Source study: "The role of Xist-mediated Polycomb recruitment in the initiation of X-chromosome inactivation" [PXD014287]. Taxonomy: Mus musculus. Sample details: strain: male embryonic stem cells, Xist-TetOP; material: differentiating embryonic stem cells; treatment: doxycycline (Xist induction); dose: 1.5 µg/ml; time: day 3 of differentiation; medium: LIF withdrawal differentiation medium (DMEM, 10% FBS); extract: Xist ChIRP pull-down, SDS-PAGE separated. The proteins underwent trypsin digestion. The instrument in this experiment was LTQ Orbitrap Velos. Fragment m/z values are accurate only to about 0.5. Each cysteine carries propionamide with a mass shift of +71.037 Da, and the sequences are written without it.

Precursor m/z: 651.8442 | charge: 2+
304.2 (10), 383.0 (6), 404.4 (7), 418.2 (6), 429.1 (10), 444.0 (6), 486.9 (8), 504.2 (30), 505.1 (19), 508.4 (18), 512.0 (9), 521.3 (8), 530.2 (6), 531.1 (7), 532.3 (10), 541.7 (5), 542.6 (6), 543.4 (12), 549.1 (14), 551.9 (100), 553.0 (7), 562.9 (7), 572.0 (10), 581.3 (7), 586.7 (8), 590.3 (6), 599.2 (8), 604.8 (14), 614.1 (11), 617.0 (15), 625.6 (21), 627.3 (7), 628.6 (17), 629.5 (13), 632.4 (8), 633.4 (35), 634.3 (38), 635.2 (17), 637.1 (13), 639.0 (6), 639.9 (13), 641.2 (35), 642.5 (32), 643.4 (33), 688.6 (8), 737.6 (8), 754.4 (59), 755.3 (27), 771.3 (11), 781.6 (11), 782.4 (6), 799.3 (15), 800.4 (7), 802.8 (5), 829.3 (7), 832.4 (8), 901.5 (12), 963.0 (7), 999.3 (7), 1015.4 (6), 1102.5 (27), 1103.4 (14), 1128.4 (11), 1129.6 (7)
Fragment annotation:
* 304.2 = y2 +ER
* 504.2 = y4 +SL
* 641.2 = y5 +H
* 754.4 = y6 +L
* 901.5 = y7 +F
* 1015.4 = y8 +N
* 508.4 = y8 2+
* 1102.5 = y9 +S
* 551.9 = y9 2+
* 549.1 = b5
* 799.3 = b7 +LH
* 1128.4 = b10 +SLE
* 531.1 = b5-H2O
* 771.3 = a7
* 642.5 = precursor-H2O 2+
* 755.3 = y6 M+1
* 800.4 = b7 M+1
* 1103.4 = y9 M+1
* 1129.6 = b10 M+1
Peptide candidates:
#1 SISNFLHSLER, near certain
Modifications: none | Backbone bonds with an ion: 8 of 10 | Protein: Acetyl-CoA carboxylase 1 (Acaca, Q5SWU9) | Position in protein: 646-656 | Taxon: Mus musculus | Measured neutral mass: 1301.674 Da | Specificity: one end was not made by the enzyme | Residues whose order the peaks leave open: S1-I2, S8-L9